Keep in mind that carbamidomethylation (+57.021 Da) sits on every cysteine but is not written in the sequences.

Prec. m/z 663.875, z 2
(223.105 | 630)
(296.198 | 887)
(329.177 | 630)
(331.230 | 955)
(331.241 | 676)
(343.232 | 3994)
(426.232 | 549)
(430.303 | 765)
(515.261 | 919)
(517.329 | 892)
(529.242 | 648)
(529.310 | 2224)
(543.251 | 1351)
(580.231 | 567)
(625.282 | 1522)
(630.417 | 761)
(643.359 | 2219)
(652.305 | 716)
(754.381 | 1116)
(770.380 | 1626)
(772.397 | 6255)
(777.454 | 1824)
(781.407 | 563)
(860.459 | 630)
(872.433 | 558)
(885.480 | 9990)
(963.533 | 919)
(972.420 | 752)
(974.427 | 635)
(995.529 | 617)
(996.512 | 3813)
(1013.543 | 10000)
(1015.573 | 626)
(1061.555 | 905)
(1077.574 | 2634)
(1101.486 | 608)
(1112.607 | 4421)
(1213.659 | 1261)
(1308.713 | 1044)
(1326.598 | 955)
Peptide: ITVQLENWPVK
Conf.: very strong
Alternative assignments: n/a
Modifications: none | Formula: C62H99N15O17 | Theoretical neutral mass: 1325.7343 Da | Matched intensity: 67% | Cleavages seen: 8 of 10 | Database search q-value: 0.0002 | Observed mass: 1325.735 Da
Ion assignments:
  343.232 y_3
  529.310 y_4
  643.359 y_5
  772.397 y_6
  885.480 y_7
  1013.543 y_8
  1112.607 y_9
  1213.659 y_10
  754.381 y_6-18
  995.529 y_8-18
  996.512 y_8-17
  296.198 b_3-18
  781.407 b_7-17
  543.251 internal LENW

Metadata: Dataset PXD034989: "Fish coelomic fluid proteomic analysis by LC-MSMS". The protease used was trypsin. The mass spectrometer used for acquisition was timsTOF Pro.